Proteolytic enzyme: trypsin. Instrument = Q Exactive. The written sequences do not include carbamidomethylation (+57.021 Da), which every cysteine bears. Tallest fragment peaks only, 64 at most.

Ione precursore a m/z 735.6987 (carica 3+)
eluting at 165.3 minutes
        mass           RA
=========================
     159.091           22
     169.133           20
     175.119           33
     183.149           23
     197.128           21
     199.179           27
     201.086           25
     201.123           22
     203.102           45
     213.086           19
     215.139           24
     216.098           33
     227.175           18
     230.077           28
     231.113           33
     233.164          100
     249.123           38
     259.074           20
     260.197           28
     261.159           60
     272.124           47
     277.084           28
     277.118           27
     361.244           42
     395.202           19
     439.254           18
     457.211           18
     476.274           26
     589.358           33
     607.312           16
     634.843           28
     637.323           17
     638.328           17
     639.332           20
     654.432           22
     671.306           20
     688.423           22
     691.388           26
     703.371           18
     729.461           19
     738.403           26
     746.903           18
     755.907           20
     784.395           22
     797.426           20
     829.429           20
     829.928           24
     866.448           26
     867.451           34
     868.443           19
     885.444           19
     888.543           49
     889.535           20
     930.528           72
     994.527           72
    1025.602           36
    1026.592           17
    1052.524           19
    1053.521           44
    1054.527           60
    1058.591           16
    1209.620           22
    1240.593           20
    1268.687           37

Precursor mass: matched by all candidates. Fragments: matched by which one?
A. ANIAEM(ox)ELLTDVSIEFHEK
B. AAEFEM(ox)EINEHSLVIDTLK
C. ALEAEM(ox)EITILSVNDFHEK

B
How many b and y ions does each candidate match? 0 for A, 13 for B and 0 for C.

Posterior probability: 99%
Fragment assignments: 888.54 (y(8)); 272.12 (b(3)); 361.24 (y(3)); 1268.69 (y(11)); 1025.60 (y(9)); 589.36 (y(5)); 634.84 (y(11)++); 260.20 (y(2)); 476.27 (y(4)); 691.39 (y(12)++); 829.93 (y(14)++ iso1); 688.42 (y(6)); 755.91 (y(13)++); 829.43 (y(14)++); 797.43 (y(14)-CH4SO++); 885.44 (y(15)-NH3++); 746.90 (y(13)-H2O++)